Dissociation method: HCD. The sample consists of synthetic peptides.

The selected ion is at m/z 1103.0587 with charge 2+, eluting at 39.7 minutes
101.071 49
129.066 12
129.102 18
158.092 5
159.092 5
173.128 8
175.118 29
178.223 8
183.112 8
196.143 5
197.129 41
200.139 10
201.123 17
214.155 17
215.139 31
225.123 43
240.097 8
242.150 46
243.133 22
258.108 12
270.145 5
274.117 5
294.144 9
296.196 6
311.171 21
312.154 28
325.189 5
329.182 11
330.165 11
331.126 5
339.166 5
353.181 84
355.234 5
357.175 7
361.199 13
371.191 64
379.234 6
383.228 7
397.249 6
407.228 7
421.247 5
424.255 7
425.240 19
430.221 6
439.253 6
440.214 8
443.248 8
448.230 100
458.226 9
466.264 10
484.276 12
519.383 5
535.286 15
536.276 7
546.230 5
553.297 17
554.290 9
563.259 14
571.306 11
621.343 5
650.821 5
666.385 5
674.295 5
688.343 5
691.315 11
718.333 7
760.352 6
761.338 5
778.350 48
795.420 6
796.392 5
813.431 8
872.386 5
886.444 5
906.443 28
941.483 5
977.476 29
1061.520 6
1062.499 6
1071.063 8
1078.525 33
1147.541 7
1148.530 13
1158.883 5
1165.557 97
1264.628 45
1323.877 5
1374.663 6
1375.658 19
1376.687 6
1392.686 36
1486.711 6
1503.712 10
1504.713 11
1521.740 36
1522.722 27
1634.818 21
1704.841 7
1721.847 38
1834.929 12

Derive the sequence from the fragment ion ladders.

Since the precursor at m/z 1103.0587 has charge 2+, its neutral mass is 2204.103 Da.

y series, read from the C-terminus, beginning at water plus a proton (19.018):
y1 175.118: +156.100 = R
y2 361.199: +186.081 = W
y3 448.230: +87.031 = S
y4 563.259: +115.029 = D
y5 691.315: +128.056 = Q
y6 778.350: +87.035 = S
y7 906.443: +128.093 = K
y8 977.476: +71.033 = A
y9 1078.525: +101.049 = T
y10 1165.557: +87.032 = S
y11 1264.628: +99.071 = V
y12 1392.686: +128.058 = Q
y13 1521.740: +129.054 = E
y14 1634.818: +113.078 = L/I
y15 1721.847: +87.029 = S
y16 1834.929: +113.082 = L/I
MH+ exceeds the last y ion by 370.18, corresponding to a gap of unknown composition

Beginning at a proton (1.007), read the b ions from the N-terminus:
b2 243.133: +242.126 = perhaps E + L/I, or K + N (order unknown)
b3 371.191: +128.058 = Q
b4 484.276: +113.085 = L/I
b5 571.306: +87.030 = S
b7 813.431: +242.125 = perhaps E + L/I, or K + N (order unknown)
b8 941.483: +128.052 = Q

Partial sequence: [gap 242.126]QLSLEQVSTAKSQDSWR. Leu and Ile weigh the same, so both are written L.

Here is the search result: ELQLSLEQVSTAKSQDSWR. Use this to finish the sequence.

242.126 = EL (calculated 242.127)
Its calculated mass is 2204.107 Da, and the precursor gives 2204.103.

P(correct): 0.99
Matched peaks: 175.118 [y(1) +R] | 361.199 [y(2) +W] | 448.230 [y(3) +S] | 563.259 [y(4) +D] | 691.315 [y(5) +Q] | 778.350 [y(6) +S] | 906.443 [y(7) +K] | 977.476 [y(8) +A] | 1078.525 [y(9) +T] | 1165.557 [y(10) +S] | 1264.628 [y(11) +V] | 1392.686 [y(12) +Q] | 1521.740 [y(13) +E] | 1634.818 [y(14) +L] | 1721.847 [y(15) +S] | 1834.929 [y(16) +L] | 243.133 [b(2) +EL] | 371.191 [b(3) +Q] | 484.276 [b(4) +L] | 571.306 [b(5) +S] | 813.431 [b(7) +LE] | 941.483 [b(8) +Q] | 158.092 [y(1)-NH3] | 430.221 [y(3)-H2O] | 546.230 [y(4)-NH3] | 674.295 [y(5)-NH3] | 1147.541 [y(10)-H2O] | 1148.530 [y(10)-NH3] | 1374.663 [y(12)-H2O] | 1375.658 [y(12)-NH3] | 1503.712 [y(13)-H2O] | 1504.713 [y(13)-NH3] | 225.123 [b(2)-H2O] | 353.181 [b(3)-H2O] | 466.264 [b(4)-H2O] | 553.297 [b(5)-H2O] | 666.385 [b(6)-H2O] | 795.420 [b(7)-H2O] | 215.139 [a(2)] | 173.128 [internal LS-CO] | 183.112 [internal LS-H2O] | 200.139 [internal AK] | 201.123 [internal LS] | 214.155 [internal LQ-CO] | 240.097 [internal EQ-H2O] | 242.150 [internal LQ] | 258.108 [internal EQ] | 274.117 [internal SW] | 311.171 [internal QLS-H2O] | 312.154 [internal SLE-H2O] | 329.182 [internal QLS] | 330.165 [internal SLE] | 331.126 [internal SQD] | 339.166 [internal EQV-H2O] | 355.234 [internal LQL] | 357.175 [internal EQV] | 443.248 [internal LSLE] | 458.226 [internal SLEQ] | 101.071 [imm. Q] | 159.092 [imm. W]